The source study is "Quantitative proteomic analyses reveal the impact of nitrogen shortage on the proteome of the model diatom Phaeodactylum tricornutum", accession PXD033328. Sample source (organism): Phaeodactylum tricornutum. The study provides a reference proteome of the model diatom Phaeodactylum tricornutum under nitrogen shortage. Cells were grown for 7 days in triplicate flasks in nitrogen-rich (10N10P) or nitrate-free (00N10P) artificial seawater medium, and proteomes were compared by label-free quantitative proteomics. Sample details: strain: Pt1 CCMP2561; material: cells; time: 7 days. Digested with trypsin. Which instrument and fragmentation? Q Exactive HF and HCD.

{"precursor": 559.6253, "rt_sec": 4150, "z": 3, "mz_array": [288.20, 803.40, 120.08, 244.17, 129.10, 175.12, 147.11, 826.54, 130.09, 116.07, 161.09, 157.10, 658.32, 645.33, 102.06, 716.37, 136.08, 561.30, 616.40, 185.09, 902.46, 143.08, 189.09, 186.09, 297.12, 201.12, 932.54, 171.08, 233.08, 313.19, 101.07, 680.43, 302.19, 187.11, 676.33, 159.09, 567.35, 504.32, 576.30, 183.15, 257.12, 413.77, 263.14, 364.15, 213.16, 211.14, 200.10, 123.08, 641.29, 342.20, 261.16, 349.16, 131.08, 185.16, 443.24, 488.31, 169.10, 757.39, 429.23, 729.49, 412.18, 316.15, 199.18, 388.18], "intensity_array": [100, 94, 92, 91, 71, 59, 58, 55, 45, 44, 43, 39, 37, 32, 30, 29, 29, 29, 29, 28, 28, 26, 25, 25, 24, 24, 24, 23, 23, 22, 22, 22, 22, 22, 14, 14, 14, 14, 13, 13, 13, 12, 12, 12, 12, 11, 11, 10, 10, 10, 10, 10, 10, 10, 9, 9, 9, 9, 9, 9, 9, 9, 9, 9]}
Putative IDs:
1) QALFTDVVSANQDIR | 99%
PTMs: none
Share of listed intensity explained: 35%
Bond coverage: 10 of 14
From protein: Uncharacterized protein (PTTT1_LOCUS30344, A0A8J9X3S9)
Location: 93-107
Organism: Phaeodactylum tricornutum
Residues whose order the peaks leave open: Q1-A2, F4-T5, N11-D13
Identified fragments:
* 101.07 = a1+
* 120.08 = imm(F)
* 175.12 = y1+
* 200.10 = b2+
* 288.20 = y2+
* 313.19 = b3+
* 316.15 = int. TDV
* 364.15 = int. FTD
* 561.30 = b5+
* 645.33 = y5+
* 658.32 = b6-H2O+
* 676.33 = b6+
* 716.37 = y6+
* 757.39 = b7-H2O+
* 803.40 = y7+
* 902.46 = y8+